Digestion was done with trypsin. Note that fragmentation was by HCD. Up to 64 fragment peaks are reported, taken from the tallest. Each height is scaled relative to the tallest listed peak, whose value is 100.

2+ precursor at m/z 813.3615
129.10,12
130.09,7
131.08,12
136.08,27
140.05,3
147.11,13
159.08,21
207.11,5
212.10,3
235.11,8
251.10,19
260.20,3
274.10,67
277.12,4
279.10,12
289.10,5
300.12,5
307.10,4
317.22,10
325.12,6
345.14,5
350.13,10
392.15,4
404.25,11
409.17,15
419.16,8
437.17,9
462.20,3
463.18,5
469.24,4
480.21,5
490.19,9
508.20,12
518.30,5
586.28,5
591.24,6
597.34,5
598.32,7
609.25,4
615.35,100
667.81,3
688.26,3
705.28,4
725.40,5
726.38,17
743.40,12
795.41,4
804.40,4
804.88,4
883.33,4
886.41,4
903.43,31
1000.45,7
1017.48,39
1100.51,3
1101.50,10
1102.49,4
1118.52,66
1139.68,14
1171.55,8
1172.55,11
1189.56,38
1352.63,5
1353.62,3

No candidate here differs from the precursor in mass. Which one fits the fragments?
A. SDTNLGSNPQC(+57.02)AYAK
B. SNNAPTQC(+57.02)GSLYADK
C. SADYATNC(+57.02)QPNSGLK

C. Matched b and y ions per candidate: 2 for A, 1 for B and 18 for C.

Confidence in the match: 0.99
Peak labels: 147.11 [y1], 260.20 [y2], 317.22 [y3], 404.25 [y4], 518.30 [y5], 615.35 [y6], 743.40 [y7], 903.43 [y8], 1017.48 [y9], 1118.52 [y10], 1189.56 [y11], 1352.63 [y12], 159.08 [b2], 274.10 [b3], 437.17 [b4], 508.20 [b5], 609.25 [b6], 883.33 [b8], 129.10 [y1-H2O], 130.09 [y1-NH3], 597.34 [y6-H2O], 598.32 [y6-NH3], 726.38 [y7-NH3], 886.41 [y8-NH3], 1000.45 [y9-NH3], 1100.51 [y10-H2O], 1101.50 [y10-NH3], 1171.55 [y11-H2O], 586.28 [y11-H2O++], 667.81 [y12-H2O++], 419.16 [b4-H2O], 490.19 [b5-H2O], 591.24 [b6-H2O], 705.28 [b7-H2O], 131.08 [a2], 409.17 [a4], 480.21 [a5], 207.11 [internal YA-CO], 212.10 [internal PN], 235.11 [internal YA], 251.10 [internal DY-CO], 279.10 [internal DY], 289.10 [internal C(+57.02)Q], 350.13 [internal ADY], 469.24 [internal PNSGL], 136.08 [immonium Y], 1172.55 [y11-H2O iso1]